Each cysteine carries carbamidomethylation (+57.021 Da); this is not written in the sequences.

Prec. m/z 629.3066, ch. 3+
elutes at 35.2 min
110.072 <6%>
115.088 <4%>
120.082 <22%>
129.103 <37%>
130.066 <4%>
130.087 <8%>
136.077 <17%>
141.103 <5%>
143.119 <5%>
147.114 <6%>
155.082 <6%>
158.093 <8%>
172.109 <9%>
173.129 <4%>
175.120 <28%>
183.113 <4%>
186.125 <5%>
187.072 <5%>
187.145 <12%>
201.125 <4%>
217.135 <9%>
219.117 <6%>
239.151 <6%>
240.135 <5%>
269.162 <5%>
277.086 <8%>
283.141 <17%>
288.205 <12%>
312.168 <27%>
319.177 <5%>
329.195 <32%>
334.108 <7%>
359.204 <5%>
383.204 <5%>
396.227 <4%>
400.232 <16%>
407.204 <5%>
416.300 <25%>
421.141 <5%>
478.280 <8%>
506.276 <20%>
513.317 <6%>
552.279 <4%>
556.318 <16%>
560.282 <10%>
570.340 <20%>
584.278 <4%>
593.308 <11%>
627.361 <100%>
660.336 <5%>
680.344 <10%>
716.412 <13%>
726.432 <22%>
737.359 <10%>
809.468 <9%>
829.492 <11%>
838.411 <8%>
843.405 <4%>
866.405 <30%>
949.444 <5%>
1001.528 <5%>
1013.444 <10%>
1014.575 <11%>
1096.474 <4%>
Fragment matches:
175.120  y1 +R
329.195  y3 +PG
400.232  y4 +A
513.317  y5 +L
570.340  y6 +G
627.361  y7 +G
726.432  y8 +V
407.204  b3 +RSY
506.276  b4 +V
593.308  b5 +S
680.344  b6 +S
737.359  b7 +G
866.405  b8 +E
1013.444  b9 +M(ox)
158.093  y1-NH3
312.168  y3-NH3
383.204  y4-NH3
809.468  y9-CH4SO
949.444  b9-CH4SO
1096.474  b10-CH4SO
478.280  a4
838.411  a8
155.082  int. PG
187.072  int. GE
277.086  int. EM(ox)
334.108  int. GEM(ox)
421.141  int. SGEM(ox)
136.077  imm. Y
Assignment: RSYVSSGEM(ox)M(ox)VGGLAPGR
Conf.: 99%
Not ruled out: none
Modifications: oxidation on M9 and oxidation on M10; Formula: C77H128N24O27S2; Monoisotopic mass: 1884.8822 Da; Precursor mass error: +8.3 ppm; Backbone bonds with an ion: 14 of 17; Taxon: Homo sapiens; Residues whose order the peaks leave open: R1-Y3, P16-G17
Probably co-isolated: FPGQLNADLRK (2+), giving y1 147.114, y3 416.300, y6 716.412, y7 829.492, b8 843.405, y9 1014.575

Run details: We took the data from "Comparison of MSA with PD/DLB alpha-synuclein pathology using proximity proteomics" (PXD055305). Species of origin: Homo sapiens. Proteins were cut into peptides with trypsin. How were the spectra acquired? On Orbitrap Fusion, using HCD.